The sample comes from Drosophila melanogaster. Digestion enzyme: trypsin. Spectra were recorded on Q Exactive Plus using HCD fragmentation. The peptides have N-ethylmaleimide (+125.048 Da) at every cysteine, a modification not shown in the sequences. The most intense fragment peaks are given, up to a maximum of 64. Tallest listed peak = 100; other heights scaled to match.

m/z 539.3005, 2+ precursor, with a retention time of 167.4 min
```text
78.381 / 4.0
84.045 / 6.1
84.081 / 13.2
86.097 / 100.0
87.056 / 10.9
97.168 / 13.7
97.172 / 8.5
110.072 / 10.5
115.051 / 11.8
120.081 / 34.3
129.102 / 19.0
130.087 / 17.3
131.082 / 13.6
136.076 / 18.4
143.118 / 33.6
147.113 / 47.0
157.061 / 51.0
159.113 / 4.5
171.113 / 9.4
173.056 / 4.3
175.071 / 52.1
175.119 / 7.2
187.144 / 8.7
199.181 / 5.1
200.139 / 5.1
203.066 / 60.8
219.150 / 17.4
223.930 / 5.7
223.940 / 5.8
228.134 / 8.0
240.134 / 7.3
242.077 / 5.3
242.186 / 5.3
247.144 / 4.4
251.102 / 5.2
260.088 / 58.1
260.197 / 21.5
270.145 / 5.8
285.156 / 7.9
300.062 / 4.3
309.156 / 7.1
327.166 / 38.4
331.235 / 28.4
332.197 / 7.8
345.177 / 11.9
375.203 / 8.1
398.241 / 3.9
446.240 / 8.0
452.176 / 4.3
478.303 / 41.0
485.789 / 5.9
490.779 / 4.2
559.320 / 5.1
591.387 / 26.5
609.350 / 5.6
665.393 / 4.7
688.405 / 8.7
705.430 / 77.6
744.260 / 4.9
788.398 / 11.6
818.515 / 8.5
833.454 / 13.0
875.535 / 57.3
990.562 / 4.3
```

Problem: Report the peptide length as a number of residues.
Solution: Peptide length = 10 residues.

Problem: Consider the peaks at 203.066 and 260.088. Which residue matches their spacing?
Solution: A gap of 57.022 fits glycine (G), residue mass 57.021.

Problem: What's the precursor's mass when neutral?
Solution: Evaluating 2 × (m/z − 1.00728) gives 1076.586 Da.

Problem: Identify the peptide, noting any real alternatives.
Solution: SDGLNLFALK
Confidence: 99%

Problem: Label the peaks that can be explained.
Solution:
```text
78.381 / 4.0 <none>
84.045 / 6.1 <none>
84.081 / 13.2 <K-NH3 immonium>
86.097 / 100.0 <L/I immonium>
87.056 / 10.9 <N immonium>
97.168 / 13.7 <none>
97.172 / 8.5 <none>
110.072 / 10.5 <none>
115.051 / 11.8 <none>
120.081 / 34.3 <F immonium>
129.102 / 19.0 <y1-H2O+>
130.087 / 17.3 <y1-NH3+>
131.082 / 13.6 <none>
136.076 / 18.4 <none>
143.118 / 33.6 <internal-GL-CO>
147.113 / 47.0 <y1+>
157.061 / 51.0 <none>
159.113 / 4.5 <none>
171.113 / 9.4 <internal-GL>
173.056 / 4.3 <internal-DG>
175.071 / 52.1 <a2+>
175.119 / 7.2 <none>
187.144 / 8.7 <none>
199.181 / 5.1 <none>
200.139 / 5.1 <internal-LN-CO>
203.066 / 60.8 <b2+>
219.150 / 17.4 <none>
223.930 / 5.7 <none>
223.940 / 5.8 <none>
228.134 / 8.0 <internal-LN>
240.134 / 7.3 <none>
242.077 / 5.3 <b3-H2O+>
242.186 / 5.3 <y2-H2O+>
247.144 / 4.4 <none>
251.102 / 5.2 <none>
260.088 / 58.1 <b3+>
260.197 / 21.5 <y2+>
270.145 / 5.8 <none>
285.156 / 7.9 <internal-GLN>
300.062 / 4.3 <none>
309.156 / 7.1 <none>
327.166 / 38.4 <none>
331.235 / 28.4 <y3+>
332.197 / 7.8 <internal-LFA>
345.177 / 11.9 <none>
375.203 / 8.1 <internal-NLF>
398.241 / 3.9 <internal-GLNL>
446.240 / 8.0 <internal-NLFA>
452.176 / 4.3 <none>
478.303 / 41.0 <y4+>
485.789 / 5.9 <none>
490.779 / 4.2 <none>
559.320 / 5.1 <none>
591.387 / 26.5 <y5+>
609.350 / 5.6 <none>
665.393 / 4.7 <none>
688.405 / 8.7 <y6-NH3+>
705.430 / 77.6 <y6+>
744.260 / 4.9 <none>
788.398 / 11.6 <none>
818.515 / 8.5 <y7+>
833.454 / 13.0 <none>
875.535 / 57.3 <y8+>
990.562 / 4.3 <y9+>
```

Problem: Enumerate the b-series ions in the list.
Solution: b2 and b3.

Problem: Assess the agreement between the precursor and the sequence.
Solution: Error -0.2 ppm vs. calculated m/z 539.3006.

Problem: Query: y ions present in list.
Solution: y1, y2, y3, y4, y5, y6, y7, y8 and y9.